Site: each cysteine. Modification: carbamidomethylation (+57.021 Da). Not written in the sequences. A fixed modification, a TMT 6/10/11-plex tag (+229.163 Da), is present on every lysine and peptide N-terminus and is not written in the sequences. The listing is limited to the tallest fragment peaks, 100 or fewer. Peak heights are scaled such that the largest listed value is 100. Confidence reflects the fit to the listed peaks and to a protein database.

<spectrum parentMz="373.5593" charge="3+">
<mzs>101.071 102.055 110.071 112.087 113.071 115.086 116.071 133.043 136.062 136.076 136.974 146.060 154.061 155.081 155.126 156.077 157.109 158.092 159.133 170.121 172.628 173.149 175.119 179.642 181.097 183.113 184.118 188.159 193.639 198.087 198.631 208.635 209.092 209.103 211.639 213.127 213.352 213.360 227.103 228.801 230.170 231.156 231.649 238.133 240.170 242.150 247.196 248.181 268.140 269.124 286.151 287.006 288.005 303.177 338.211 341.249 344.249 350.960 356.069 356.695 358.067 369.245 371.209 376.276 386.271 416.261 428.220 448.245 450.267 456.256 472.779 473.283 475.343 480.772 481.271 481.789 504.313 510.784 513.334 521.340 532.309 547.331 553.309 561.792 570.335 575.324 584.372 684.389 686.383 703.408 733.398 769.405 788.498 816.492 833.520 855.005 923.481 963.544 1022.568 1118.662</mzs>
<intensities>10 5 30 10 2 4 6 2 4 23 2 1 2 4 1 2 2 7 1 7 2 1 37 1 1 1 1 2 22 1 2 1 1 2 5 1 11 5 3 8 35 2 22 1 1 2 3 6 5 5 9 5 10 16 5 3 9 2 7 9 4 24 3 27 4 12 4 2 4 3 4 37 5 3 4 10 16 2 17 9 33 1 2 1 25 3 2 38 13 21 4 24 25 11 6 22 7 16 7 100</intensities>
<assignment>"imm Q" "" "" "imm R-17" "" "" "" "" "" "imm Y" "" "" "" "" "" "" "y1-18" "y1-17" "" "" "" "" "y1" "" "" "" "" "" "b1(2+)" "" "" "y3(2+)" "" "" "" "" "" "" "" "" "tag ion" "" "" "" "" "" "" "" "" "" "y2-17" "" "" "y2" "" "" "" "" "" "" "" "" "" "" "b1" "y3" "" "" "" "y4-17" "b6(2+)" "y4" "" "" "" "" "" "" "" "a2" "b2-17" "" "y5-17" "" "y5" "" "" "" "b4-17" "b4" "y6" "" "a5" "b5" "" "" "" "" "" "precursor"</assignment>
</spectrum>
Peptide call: RYPGIQR
ID confidence: secure
Chemical formula: C47[13C]4H84N15[15N]O12; Mass error: +0.1 ppm; Backbone bonds with an ion: 6 of 6; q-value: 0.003; Source protein: E3 ubiquitin-protein ligase DTX3L (DTX3L, Q8TDB6); Order not shown by the fragments: none

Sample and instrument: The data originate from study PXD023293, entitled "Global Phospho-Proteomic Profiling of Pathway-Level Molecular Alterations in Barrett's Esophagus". Material from Homo sapiens was analysed. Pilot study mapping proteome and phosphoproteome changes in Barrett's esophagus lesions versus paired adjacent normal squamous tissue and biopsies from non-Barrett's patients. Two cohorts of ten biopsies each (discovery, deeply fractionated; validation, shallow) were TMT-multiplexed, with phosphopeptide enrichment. Recorded for this sample: material: esophageal biopsy; multiplexed: Barrett's esophagus, paired adjacent normal and non-Barrett's control biopsies. Digestion of the proteins employed trypsin. Mass spectrometer: Q Exactive HF-X. Fragment m/z values are singly charged equivalents where a charge could be assigned, and as recorded otherwise.